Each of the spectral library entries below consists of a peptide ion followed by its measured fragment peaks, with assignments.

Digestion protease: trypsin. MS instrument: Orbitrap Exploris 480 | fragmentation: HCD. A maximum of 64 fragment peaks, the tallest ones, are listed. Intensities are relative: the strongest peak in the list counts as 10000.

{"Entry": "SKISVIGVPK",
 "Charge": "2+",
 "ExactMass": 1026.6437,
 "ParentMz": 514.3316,
 "mz_array": [101.071, 110.072, 120.082, 129.103, 129.115, 136.076, 143.119, 147.114, 171.114, 171.150, 175.120, 185.166, 198.126, 199.146, 200.105, 213.161, 216.135, 218.151, 226.121, 226.158, 228.137, 244.167, 270.183, 272.173, 289.166, 311.210, 329.221, 333.188, 355.199, 357.215, 383.716, 387.200, 400.255, 404.215, 408.714, 418.208, 428.290, 438.274, 456.283, 471.278, 500.284, 516.245, 517.281, 561.303, 612.414, 628.332, 630.362, 631.270, 645.361, 656.374, 672.338, 690.342, 699.444, 702.311, 719.369, 758.427, 767.409, 784.452, 785.435, 812.530, 815.396, 829.456, 928.489, 941.555],
 "intensity_array": [688, 739, 563, 10000, 520, 584, 568, 1161, 564, 2844, 1138, 2935, 533, 1721, 861, 2137, 3679, 1602, 738, 845, 646, 5664, 992, 989, 524, 1051, 1921, 540, 884, 1099, 526, 737, 759, 562, 1493, 869, 621, 1401, 565, 1801, 688, 967, 1908, 955, 569, 548, 2644, 973, 1164, 2382, 596, 770, 4294, 3433, 581, 1283, 829, 1451, 592, 5181, 3645, 4607, 554, 1144],
 "assignment": ["", "", "", "y1-H2O", "", "", "", "y1", "", "", "", "", "b2-H2O", "", "", "", "b2", "", "", "y2-H2O", "", "y2", "", "", "", "b3-H2O", "b3", "", "", "internal-SVIG", "", "", "y4", "", "", "", "internal-KISV", "", "", "", "", "", "", "", "y6", "", "", "", "", "", "", "", "y7", "", "", "", "", "", "", "y8", "", "", "", ""]}
Match confidence: confident, 99%

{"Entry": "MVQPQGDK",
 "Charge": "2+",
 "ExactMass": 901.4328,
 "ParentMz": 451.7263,
 "mz_array": [101.072, 104.053, 110.072, 120.082, 125.277, 129.103, 130.087, 134.887, 136.077, 147.114, 158.101, 175.120, 198.126, 200.141, 203.122, 207.114, 208.112, 218.151, 228.138, 231.116, 235.108, 289.189, 301.123, 306.146, 319.162, 327.665, 359.179, 381.678, 398.169, 419.209, 426.180, 429.703, 430.197, 443.767, 447.221, 509.230, 526.253, 527.255, 544.275, 593.281, 654.326, 655.309, 672.334, 765.437, 771.402],
 "intensity_array": [2801, 3752, 1369, 500, 503, 6111, 1446, 431, 834, 4711, 2461, 1285, 529, 1476, 8458, 1981, 576, 10000, 719, 2196, 4130, 3271, 492, 2127, 1692, 1830, 556, 460, 1130, 460, 449, 1370, 2095, 541, 936, 562, 631, 670, 7019, 620, 2653, 6028, 1955, 746, 1602],
 "assignment": ["Imm-Q", "Imm-M", "", "", "", "y1-H2O", "y1-NH3", "", "", "y1", "", "", "", "", "a2", "", "", "", "", "b2", "", "", "", "", "y3", "y6-H2O++", "b3", "", "internal-PQGD", "", "", "", "y4-NH3", "", "y4", "", "", "", "y5", "", "y6-H2O", "y6-NH3", "y6", "", "y7"]}
Match confidence: confident, 99%

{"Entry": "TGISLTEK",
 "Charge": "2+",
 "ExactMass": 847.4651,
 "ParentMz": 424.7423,
 "mz_array": [102.056, 110.072, 112.088, 113.071, 120.082, 129.103, 130.087, 131.082, 143.119, 147.113, 159.077, 159.093, 169.135, 171.114, 171.150, 173.130, 175.120, 197.129, 197.166, 201.126, 215.141, 227.139, 231.098, 240.136, 254.151, 258.146, 258.176, 272.167, 276.156, 284.162, 302.173, 314.194, 322.697, 341.183, 359.193, 377.205, 401.181, 413.205, 415.736, 419.222, 419.554, 427.278, 431.215, 472.279, 490.291, 494.277, 498.316, 501.276, 514.261, 528.295, 549.778, 558.789, 559.306, 577.322, 604.357, 605.308, 607.361, 629.291, 672.397, 690.406, 720.447, 729.413, 747.428, 758.339],
 "intensity_array": [454, 265, 345, 229, 278, 1530, 393, 1849, 748, 1178, 2800, 185, 296, 219, 323, 317, 710, 235, 191, 619, 224, 188, 253, 320, 226, 731, 469, 258, 929, 428, 379, 202, 1591, 279, 275, 2291, 387, 419, 311, 761, 225, 220, 184, 273, 1287, 235, 248, 185, 241, 228, 238, 575, 925, 10000, 212, 205, 673, 1229, 178, 3489, 475, 302, 5054, 228],
 "assignment": ["Imm-E", "", "", "", "", "y1-H2O", "y1-NH3", "a2", "internal-GI-CO", "y1", "b2", "", "", "internal-GI", "", "internal-IS-CO", "", "internal-LT-H2O", "", "internal-IS", "internal-LT", "", "internal-TE", "", "b3-H2O", "y2-H2O", "", "", "y2", "internal-SLT-H2O", "internal-SLT", "", "", "b4-H2O", "b4", "y3", "", "", "precursor-H2O++", "", "", "", "internal-SLTE", "b5", "y4", "", "", "", "", "", "", "", "y5-H2O", "y5", "", "", "", "", "y6-H2O", "y6", "", "y7-H2O", "y7", ""]}
Match confidence: confident, 99%

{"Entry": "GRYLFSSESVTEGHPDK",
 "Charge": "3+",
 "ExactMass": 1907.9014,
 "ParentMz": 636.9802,
 "mz_array": [101.072, 102.056, 110.072, 120.081, 129.103, 147.114, 171.114, 186.088, 188.140, 211.145, 226.120, 234.125, 242.151, 243.109, 257.125, 299.173, 314.148, 325.189, 353.185, 356.196, 359.194, 360.231, 382.210, 399.238, 410.205, 425.181, 427.235, 431.264, 490.281, 495.298, 518.297, 523.282, 542.297, 542.797, 551.805, 553.275, 571.797, 580.297, 627.850, 628.344, 633.324, 682.318, 709.357, 724.383, 732.393, 783.369, 793.401, 811.414, 824.424, 845.479, 846.480, 882.443, 916.516, 917.522, 934.471, 940.458, 969.468, 973.537, 974.541, 1009.476, 1027.491, 1098.529, 1158.618, 1159.619],
 "intensity_array": [6670, 1208, 743, 1232, 790, 1605, 1528, 1952, 1211, 798, 2068, 799, 1060, 917, 744, 1929, 929, 1290, 1263, 701, 1880, 919, 1609, 896, 1830, 823, 1432, 693, 804, 1065, 2529, 825, 1705, 3782, 1006, 1177, 1129, 2241, 2222, 1522, 5840, 1219, 698, 1099, 7344, 4890, 921, 1328, 1719, 4958, 7402, 1005, 1893, 2922, 6240, 1616, 1558, 5239, 10000, 1390, 1742, 676, 730, 1871],
 "assignment": ["", "Imm-E", "Imm-H", "Imm-F", "y1-H2O", "y1", "", "", "", "", "", "", "", "", "", "", "", "", "", "", "y3", "", "", "", "", "", "", "", "b4", "", "", "", "", "", "", "y5", "", "", "", "", "", "y6", "", "b6", "", "y7", "b7-H2O", "b7", "", "", "", "y8", "", "", "", "b8", "y9", "", "", "b9-H2O", "b9", "", "", ""]}
Match confidence: confident, 99%